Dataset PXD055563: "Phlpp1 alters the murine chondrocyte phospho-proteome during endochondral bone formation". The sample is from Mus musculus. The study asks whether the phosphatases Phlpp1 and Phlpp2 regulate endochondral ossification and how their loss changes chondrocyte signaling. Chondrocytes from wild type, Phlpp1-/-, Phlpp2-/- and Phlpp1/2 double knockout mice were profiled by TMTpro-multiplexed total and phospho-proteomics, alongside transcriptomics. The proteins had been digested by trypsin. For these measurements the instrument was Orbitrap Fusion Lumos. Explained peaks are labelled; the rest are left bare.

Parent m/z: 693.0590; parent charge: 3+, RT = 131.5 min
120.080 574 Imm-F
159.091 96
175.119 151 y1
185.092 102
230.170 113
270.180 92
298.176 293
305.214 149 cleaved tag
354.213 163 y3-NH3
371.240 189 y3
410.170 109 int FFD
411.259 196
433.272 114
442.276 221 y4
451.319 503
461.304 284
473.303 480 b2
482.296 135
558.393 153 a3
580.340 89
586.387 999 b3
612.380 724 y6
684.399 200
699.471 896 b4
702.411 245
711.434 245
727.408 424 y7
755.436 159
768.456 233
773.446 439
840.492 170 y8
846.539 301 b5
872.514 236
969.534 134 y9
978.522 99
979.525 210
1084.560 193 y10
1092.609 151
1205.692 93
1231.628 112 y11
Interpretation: [+304.2071]-PAIIFFDEIDGLAPVR (99%)
PTMs: a TMTpro tag on the N-terminus | Formula: C92[13C]7H154N20[15N]2O26 | Theoretical neutral mass: 2076.1580 Da | Precursor mass error: -1.4 ppm | Bond coverage: 12 of 15 | Taxon: Mus musculus | Measured neutral mass: 2076.155 Da